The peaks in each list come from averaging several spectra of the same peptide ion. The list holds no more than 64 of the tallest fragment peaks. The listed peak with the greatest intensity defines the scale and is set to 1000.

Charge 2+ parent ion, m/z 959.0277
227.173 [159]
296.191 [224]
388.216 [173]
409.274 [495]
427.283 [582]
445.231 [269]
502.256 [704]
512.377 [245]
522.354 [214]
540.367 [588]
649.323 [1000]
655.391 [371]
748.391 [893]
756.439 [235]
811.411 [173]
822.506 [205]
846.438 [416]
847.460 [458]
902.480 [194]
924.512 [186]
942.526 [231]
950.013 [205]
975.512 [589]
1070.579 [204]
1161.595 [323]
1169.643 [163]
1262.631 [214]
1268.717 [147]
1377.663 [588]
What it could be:
1. ILSLIDTWQVVFGGPSGK	99%
Modifications: none
Elemental formula: C90H141N21O25
Calculated mass: 1916.0407 Da
Bonds covered: 13 of 17
Order not shown by the fragments: S3-L4, P15-K18
Peak identities:
227.173 [159] "b2"
296.191 [224] "b3-H2O"
388.216 [173] "y4"
409.274 [495] "b4-H2O"
427.283 [582] "b4"
445.231 [269] "y5"
502.256 [704] "y6"
512.377 [245] "a5"
522.354 [214] "b5-H2O"
540.367 [588] "b5"
649.323 [1000] "y7"
655.391 [371] "b6"
748.391 [893] "y8"
756.439 [235] "b7"
811.411 [173] "unassigned"
822.506 [205] "unassigned"
846.438 [416] "unassigned"
847.460 [458] "y9"
902.480 [194] "y17^2"
924.512 [186] "b8-H2O"
942.526 [231] "b8"
950.013 [205] "parent-H2O^2"
975.512 [589] "y10"
1070.579 [204] "b9"
1161.595 [323] "y11"
1169.643 [163] "b10"
1262.631 [214] "y12"
1268.717 [147] "b11"
1377.663 [588] "y13"

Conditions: The sample originates from Zea mays. The fragments were produced by CID.